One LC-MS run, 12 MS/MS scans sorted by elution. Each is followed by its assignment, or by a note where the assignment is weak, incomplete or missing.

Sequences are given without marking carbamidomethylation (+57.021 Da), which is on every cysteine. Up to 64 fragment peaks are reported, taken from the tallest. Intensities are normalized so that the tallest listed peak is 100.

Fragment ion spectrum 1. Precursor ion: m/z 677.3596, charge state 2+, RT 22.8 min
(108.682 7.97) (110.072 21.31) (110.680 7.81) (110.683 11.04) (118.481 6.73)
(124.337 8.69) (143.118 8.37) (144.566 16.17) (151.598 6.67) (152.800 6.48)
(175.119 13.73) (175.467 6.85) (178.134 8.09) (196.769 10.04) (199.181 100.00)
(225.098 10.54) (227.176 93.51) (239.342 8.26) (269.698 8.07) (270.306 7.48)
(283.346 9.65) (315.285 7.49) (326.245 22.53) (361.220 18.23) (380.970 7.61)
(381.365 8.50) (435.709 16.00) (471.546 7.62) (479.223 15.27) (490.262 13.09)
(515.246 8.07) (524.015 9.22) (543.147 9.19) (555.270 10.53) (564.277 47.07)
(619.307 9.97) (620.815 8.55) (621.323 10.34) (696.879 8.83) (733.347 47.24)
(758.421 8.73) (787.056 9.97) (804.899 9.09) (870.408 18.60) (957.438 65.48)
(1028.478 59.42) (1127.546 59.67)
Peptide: IIVASHNEESVR
Chance of being right: 0.99
Peak identities:
175.119 y1
361.220 y3
490.262 y4
619.307 y5
733.347 y6
870.408 y7
435.709 y7 2+
957.438 y8
479.223 y8 2+
1028.478 y9
1127.546 y10
564.277 y10 2+
620.815 y11 2+
227.176 b2
326.245 b3
555.270 y10-H2O 2+
199.181 a2
225.098 int. SH
110.072 imm H

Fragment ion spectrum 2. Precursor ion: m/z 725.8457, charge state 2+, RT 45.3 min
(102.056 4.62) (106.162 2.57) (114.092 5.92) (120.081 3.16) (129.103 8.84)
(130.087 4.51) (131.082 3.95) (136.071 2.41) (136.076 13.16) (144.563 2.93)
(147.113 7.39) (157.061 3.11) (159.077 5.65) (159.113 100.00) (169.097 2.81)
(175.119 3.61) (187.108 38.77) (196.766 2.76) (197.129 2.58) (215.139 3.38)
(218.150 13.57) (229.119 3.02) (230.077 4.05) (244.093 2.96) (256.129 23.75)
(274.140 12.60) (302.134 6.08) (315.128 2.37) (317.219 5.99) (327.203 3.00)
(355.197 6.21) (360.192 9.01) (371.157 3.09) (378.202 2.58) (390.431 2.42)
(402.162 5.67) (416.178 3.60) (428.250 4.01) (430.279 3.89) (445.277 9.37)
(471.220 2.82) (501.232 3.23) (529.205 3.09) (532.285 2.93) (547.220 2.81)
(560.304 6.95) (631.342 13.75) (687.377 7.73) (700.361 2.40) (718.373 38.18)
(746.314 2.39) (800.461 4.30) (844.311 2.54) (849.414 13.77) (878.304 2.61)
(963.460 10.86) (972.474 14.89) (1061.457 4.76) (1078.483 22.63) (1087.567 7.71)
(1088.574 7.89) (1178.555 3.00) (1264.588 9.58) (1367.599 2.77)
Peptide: SVSVDNMSADQVAK
Chance of being right: 0.99
Peak identities:
147.113 y1
218.150 y2
317.219 y3
445.277 y4
560.304 y5
631.342 y6
718.373 y7
849.414 y8
963.460 y9
1078.483 y10
1264.588 y12
187.108 b2
274.140 b3
129.103 y1-H2O
130.087 y1-NH3
428.250 y4-NH3
700.361 y7-H2O
1061.457 y10-NH3
169.097 b2-H2O
256.129 b3-H2O
355.197 b4-H2O
159.113 a2
131.082 int. SA-CO
159.077 int. SA
230.077 int. DN
244.093 int. DQ
302.134 int. SVD
315.128 int. ADQ
402.162 int. SADQ
416.178 int. SVDN

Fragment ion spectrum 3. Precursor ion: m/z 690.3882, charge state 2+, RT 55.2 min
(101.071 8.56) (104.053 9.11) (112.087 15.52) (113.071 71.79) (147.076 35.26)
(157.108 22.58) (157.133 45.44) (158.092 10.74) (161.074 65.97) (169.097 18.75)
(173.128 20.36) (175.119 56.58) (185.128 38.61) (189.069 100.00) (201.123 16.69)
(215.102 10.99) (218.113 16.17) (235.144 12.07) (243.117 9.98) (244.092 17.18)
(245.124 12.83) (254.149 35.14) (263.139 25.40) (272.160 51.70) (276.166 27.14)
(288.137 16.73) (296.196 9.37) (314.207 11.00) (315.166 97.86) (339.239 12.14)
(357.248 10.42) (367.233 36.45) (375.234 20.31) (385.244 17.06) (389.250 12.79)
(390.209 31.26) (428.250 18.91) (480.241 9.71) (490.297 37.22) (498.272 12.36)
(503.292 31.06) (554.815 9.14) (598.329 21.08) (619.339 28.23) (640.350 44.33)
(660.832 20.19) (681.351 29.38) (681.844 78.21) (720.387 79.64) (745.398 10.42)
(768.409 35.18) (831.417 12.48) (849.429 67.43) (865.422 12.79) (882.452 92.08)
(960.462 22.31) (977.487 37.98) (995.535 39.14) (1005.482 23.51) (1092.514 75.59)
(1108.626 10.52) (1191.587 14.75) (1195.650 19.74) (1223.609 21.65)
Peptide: ALSLLNQHLNTR
Chance of being right: 0.99
Peak identities:
175.119 y1
276.166 y2
390.209 y3
503.292 y4
640.350 y5
768.409 y6
882.452 y7
995.535 y8
498.272 y8 2+
1108.626 y9
554.815 y9 2+
1195.650 y10
598.329 y10 2+
185.128 b2
272.160 b3
385.244 b4
157.108 y1-H2O
158.092 y1-NH3
865.422 y7-NH3
254.149 b3-H2O
367.233 b4-H2O
157.133 a2
357.248 a4
296.196 int. LSL-H2O
314.207 int. LSL
428.250 int. SLLN
101.071 imm Q
112.087 imm R-NH3
Probably mixed in: GMVDQETETLTR/2 at m/z 690.33, with b2 189.069, b3 288.137, y3 389.250, y4 490.297, y5 619.339, y6 720.387, y7 849.429, y8 977.487, y9 1092.514, y10 1191.587

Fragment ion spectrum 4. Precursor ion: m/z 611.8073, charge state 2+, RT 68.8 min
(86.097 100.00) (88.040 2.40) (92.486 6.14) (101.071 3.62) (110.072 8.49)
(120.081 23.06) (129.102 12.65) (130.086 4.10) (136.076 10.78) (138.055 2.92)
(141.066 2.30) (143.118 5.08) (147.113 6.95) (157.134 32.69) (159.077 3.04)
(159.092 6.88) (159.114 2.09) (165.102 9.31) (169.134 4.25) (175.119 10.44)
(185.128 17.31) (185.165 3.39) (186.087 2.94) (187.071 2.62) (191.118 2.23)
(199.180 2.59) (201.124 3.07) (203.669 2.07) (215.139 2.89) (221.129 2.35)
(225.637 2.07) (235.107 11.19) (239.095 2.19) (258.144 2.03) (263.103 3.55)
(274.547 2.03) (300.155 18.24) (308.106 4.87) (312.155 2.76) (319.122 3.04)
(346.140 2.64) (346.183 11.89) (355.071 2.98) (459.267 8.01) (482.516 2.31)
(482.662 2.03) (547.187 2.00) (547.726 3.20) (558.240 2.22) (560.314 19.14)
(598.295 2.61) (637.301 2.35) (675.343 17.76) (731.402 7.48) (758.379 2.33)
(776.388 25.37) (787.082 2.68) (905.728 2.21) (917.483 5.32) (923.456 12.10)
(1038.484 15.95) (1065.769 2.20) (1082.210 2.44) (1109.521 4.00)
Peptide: LADFTDTIGNR
Chance of being right: 0.99
Peak identities:
175.119 y1
346.183 y3
459.267 y4
560.314 y5
675.343 y6
776.388 y7
923.456 y8
1038.484 y9
1109.521 y10
185.128 b2
300.155 b3
758.379 y7-H2O
157.134 a2
159.077 int. AD-CO
187.071 int. AD
215.139 int. TI
235.107 int. DF-CO
263.103 int. DF
86.097 imm L/I
88.040 imm D
120.081 imm F

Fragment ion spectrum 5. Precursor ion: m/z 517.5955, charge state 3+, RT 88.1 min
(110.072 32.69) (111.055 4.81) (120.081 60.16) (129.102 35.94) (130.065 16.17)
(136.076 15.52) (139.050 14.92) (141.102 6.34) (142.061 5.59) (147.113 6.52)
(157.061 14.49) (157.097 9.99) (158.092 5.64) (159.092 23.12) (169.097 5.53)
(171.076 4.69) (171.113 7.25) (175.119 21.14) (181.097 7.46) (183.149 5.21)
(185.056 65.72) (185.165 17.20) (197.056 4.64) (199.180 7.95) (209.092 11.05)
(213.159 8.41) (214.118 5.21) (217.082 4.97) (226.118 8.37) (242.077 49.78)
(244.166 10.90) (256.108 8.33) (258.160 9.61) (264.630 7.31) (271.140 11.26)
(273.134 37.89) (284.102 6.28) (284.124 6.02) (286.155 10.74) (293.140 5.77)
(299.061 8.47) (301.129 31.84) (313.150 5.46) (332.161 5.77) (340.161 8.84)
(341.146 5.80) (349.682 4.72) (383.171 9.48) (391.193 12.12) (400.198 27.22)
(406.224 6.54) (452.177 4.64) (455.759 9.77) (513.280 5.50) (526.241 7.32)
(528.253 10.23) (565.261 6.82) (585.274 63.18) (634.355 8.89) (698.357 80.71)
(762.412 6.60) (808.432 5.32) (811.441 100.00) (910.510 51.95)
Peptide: GVDGQQLLYLDSDK
Chance of being right: 0.80
Not ruled out: other, 0.20
Peak identities:
147.113 y1
157.097 b2
585.274 b6
698.357 b7
811.441 b8
129.102 a2
136.076 imm Y

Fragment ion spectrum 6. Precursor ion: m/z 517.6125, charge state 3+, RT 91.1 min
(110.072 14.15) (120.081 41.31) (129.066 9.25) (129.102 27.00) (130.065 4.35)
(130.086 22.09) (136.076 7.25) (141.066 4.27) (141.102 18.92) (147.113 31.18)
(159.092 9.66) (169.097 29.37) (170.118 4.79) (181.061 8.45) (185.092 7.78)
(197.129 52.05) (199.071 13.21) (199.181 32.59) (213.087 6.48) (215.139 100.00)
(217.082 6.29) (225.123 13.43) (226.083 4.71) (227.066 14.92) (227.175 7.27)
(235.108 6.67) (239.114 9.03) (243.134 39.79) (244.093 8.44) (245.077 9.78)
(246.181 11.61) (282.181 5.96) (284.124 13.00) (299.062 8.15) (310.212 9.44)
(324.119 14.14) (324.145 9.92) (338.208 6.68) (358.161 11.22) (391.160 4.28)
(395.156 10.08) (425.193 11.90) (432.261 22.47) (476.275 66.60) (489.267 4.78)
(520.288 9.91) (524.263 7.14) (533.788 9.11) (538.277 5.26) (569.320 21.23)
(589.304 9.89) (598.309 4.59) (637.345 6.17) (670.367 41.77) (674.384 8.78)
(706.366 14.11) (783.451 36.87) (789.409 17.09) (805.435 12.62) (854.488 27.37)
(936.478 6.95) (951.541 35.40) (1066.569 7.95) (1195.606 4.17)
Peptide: ELIEDPALTHWVK
Chance of being right: 0.99
Peak identities:
147.113 y1
246.181 y2
432.261 y3
569.320 y4
670.367 y5
783.451 y6
854.488 y7
951.541 y8
476.275 y8 2+
1066.569 y9
533.788 y9 2+
1195.606 y10
598.309 y10 2+
243.134 b2
129.102 y1-H2O
130.086 y1-NH3
589.304 y10-H2O 2+
225.123 b2-H2O
338.208 b3-H2O
215.139 a2
141.102 int. PA-CO
169.097 int. PA
185.092 int. DP-CO
199.181 int. LI-CO
213.087 int. DP
217.082 int. ED-CO
227.066 int. ED-H2O
227.175 int. LI
239.114 int. TH
245.077 int. ED
282.181 int. PAL
284.124 int. DPA
324.145 int. HW
358.161 int. IED
425.193 int. THW
520.288 int. PALTH
524.263 int. THWV
538.277 int. LTHW
706.366 int. PALTHW
110.072 imm H
159.092 imm W

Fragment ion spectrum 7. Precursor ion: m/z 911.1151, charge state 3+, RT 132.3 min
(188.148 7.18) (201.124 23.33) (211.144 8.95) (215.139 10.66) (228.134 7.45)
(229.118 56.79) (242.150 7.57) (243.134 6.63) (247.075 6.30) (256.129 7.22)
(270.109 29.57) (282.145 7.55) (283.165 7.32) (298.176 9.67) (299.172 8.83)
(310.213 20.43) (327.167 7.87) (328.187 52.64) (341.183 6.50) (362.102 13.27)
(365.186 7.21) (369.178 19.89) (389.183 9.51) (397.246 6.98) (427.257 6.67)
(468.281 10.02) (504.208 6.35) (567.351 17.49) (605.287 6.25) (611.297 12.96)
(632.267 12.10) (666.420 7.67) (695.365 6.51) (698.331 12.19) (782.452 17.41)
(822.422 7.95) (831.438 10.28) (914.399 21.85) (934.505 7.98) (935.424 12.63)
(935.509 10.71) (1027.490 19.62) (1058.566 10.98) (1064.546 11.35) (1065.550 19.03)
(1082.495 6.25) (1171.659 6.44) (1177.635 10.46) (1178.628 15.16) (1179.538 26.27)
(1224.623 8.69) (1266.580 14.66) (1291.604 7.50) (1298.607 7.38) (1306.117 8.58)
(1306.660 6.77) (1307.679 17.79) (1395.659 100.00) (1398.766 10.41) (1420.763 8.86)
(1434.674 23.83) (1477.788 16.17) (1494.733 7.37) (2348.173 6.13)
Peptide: AVSPLVVPGDFSQPASPFGCLDNSAAK
Chance of being right: 0.90
Peak identities:
605.287 y6
935.424 y9
1082.495 y10
1179.538 y11
1266.580 y12
1434.674 y14
468.281 b5
567.351 b6
666.420 b7
935.509 b10
201.124 y2-NH3

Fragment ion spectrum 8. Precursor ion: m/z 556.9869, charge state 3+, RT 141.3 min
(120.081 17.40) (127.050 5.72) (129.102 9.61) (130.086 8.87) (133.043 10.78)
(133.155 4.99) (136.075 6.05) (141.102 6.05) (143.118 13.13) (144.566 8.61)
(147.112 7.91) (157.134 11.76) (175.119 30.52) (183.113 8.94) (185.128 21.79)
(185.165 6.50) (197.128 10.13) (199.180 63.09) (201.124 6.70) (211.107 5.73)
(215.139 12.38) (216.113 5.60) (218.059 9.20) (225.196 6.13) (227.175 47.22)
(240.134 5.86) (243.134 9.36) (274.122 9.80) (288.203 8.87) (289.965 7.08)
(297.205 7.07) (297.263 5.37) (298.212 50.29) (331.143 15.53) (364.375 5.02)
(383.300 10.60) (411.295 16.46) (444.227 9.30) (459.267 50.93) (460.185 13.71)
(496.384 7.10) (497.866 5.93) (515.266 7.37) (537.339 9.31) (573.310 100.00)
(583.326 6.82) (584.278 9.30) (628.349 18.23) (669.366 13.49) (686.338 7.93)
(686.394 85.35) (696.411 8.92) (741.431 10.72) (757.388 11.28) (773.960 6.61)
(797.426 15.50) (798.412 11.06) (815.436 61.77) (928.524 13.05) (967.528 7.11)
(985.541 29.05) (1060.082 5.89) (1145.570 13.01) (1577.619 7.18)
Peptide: LLALLCGLELNGNLR
Chance of being right: 0.99
Peak identities:
175.119 y1
288.203 y2
459.267 y4
573.310 y5
686.394 y6
815.436 y7
928.524 y8
985.541 y9
1145.570 y10
227.175 b2
298.212 b3
411.295 b4
741.431 b7
669.366 y6-NH3
797.426 y7-H2O
798.412 y7-NH3
967.528 y9-H2O
199.180 a2
383.300 a4
157.134 int. LA-CO
185.128 int. LA
215.139 int. LE-CO
218.059 int. CG
243.134 int. LE
274.122 int. LC
331.143 int. LCG
444.227 int. LLCG
460.185 int. CGLE
133.043 imm C(cam)

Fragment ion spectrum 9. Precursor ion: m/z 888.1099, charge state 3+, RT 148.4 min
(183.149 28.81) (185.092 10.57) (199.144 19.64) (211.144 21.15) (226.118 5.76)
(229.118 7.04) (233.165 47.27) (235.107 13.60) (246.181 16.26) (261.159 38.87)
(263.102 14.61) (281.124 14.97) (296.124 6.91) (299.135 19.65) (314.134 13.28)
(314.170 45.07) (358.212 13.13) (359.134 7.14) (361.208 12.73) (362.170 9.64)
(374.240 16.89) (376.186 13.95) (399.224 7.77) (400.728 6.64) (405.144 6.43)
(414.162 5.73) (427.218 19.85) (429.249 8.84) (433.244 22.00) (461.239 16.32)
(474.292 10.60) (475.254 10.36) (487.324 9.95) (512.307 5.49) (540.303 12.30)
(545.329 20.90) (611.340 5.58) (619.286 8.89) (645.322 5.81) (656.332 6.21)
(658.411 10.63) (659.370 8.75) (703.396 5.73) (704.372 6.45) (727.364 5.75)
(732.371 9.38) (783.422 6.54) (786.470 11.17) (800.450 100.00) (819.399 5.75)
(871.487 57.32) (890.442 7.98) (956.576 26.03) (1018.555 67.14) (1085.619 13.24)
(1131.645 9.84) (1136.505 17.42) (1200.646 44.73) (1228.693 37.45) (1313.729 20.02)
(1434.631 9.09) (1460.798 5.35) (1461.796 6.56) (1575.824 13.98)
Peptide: FIIDGWSAMDPSNPLFAPSELLNK
Chance of being right: 0.99
Peak identities:
487.324 y4
703.396 y6
800.450 y7
400.728 y7 2+
871.487 y8
1018.555 y9
1131.645 y10
1228.693 y11
261.159 b2
374.240 b3
732.371 b6
819.399 b7
890.442 b8
1136.505 b10
1434.631 b13
783.422 y7-NH3
233.165 a2
704.372 a6
183.149 int. PL-CO
185.092 int. PS
211.144 int. PL
229.118 int. ID
281.124 int. PSN-H2O
296.124 int. PSE-H2O
299.135 int. PSN
314.134 int. PSE
358.212 int. PLF
359.134 int. DGW
399.224 int. IIDG
405.144 int. SAMD
414.162 int. DPSN
427.218 int. PSEL
429.249 int. PLFA
540.303 int. PSELL

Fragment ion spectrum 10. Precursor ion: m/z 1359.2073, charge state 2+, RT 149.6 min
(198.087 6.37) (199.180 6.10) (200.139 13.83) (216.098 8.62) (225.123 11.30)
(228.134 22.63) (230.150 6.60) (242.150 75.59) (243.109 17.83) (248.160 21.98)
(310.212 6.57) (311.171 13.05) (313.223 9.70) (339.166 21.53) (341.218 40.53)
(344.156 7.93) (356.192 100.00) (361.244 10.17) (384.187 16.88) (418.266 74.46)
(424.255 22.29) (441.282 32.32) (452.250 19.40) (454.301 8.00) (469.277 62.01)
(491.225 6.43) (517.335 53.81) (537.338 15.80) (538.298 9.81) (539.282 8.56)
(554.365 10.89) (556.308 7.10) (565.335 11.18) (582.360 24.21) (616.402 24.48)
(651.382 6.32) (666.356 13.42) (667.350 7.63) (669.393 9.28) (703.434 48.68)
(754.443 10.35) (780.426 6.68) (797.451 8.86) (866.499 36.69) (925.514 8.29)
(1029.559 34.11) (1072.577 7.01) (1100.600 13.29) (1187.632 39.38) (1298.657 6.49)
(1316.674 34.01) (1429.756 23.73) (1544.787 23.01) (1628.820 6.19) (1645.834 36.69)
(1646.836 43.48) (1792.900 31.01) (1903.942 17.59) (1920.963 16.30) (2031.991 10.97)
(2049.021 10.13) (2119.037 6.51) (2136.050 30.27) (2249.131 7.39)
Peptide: LQNLLSQQFTDLESAYYSVVGLTK
Chance of being right: 0.99
Peak identities:
248.160 y2
361.244 y3
418.266 y4
517.335 y5
616.402 y6
703.434 y7
866.499 y8
1029.559 y9
1100.600 y10
1187.632 y11
1316.674 y12
1429.756 y13
1544.787 y14
1645.834 y15
1792.900 y16
1920.963 y17
2049.021 y18
2136.050 y19
2249.131 y20
242.150 b2
356.192 b3
469.277 b4
582.360 b5
669.393 b6
797.451 b7
925.514 b8
1072.577 b9
230.150 y2-H2O
1298.657 y12-H2O
1903.942 y17-NH3
2031.991 y18-NH3
2119.037 y19-NH3
225.123 b2-NH3
339.166 b3-NH3
452.250 b4-NH3
565.335 b5-NH3
651.382 b6-H2O
780.426 b7-NH3
441.282 a4
554.365 a5
198.087 int. SQ-H2O
200.139 int. NL-CO
216.098 int. SQ
228.134 int. NL
243.109 int. QN
341.218 int. NLL
344.156 int. SQQ
491.225 int. SQQF
1646.836 y15 13C

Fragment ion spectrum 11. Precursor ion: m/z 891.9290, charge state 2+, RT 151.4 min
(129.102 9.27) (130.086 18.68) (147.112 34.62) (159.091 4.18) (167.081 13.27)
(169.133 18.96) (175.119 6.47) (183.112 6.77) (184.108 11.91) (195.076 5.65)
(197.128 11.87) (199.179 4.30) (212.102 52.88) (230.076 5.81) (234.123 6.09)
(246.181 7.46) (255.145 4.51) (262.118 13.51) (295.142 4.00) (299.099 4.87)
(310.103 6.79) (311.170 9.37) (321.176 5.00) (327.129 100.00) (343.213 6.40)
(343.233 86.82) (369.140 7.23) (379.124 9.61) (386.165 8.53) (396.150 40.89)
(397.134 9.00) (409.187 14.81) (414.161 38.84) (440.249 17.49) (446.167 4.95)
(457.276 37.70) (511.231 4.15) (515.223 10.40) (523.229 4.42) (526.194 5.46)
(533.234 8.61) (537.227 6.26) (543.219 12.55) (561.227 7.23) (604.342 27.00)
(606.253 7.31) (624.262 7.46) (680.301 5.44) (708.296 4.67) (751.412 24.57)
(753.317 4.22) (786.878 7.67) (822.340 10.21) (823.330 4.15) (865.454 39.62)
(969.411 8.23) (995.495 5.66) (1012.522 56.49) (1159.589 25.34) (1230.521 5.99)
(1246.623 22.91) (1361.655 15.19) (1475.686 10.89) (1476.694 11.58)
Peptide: [Gln->pyro-Glu]-QVPNDSFFNFFNPVK
Chance of being right: 0.99
Peak identities:
147.112 y1
246.181 y2
343.233 y3
457.276 y4
604.342 y5
751.412 y6
865.454 y7
1012.522 y8
1159.589 y9
1246.623 y10
1361.655 y11
1475.686 y12
786.878 y13 2+
537.227 b5
624.262 b6
129.102 y1-H2O
130.086 y1-NH3
440.249 y4-NH3
995.495 y8-NH3
606.253 b6-H2O
753.317 b7-H2O
183.112 a2
169.133 int. VP-CO
184.108 int. PN-CO
197.128 int. VP
212.102 int. PN
230.076 int. ND
234.123 int. FN-CO
262.118 int. FN
295.142 int. FF
311.170 int. VPN
327.129 int. PND
409.187 int. FFN
414.161 int. PNDS
523.229 int. NFFN
561.227 int. PNDSF
708.296 int. PNDSFF
1476.694 y12 13C

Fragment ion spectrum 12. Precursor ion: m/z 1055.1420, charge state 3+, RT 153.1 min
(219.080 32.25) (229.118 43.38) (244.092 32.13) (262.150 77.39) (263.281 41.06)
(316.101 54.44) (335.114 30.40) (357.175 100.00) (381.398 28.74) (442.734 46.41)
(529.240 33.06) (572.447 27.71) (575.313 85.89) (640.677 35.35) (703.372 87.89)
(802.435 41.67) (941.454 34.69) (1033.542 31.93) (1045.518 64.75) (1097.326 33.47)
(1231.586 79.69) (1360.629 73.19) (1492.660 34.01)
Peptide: LDQIDDLQDQLEDMMEDANEVQEALSR
Chance of being right: 0.90
Peak identities:
262.150 y2
575.313 y5
703.372 y6
802.435 y7
1045.518 y9
1231.586 y11
1360.629 y12
229.118 b2
357.175 b3
941.454 b8
244.092 int. DQ

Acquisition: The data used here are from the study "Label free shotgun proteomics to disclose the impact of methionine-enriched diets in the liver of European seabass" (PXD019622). The sample under study is from Dicentrarchus labrax. Sample details: material: liver; time: 85 days of feeding. Protease used: trypsin. For these measurements the instrument was Q Exactive.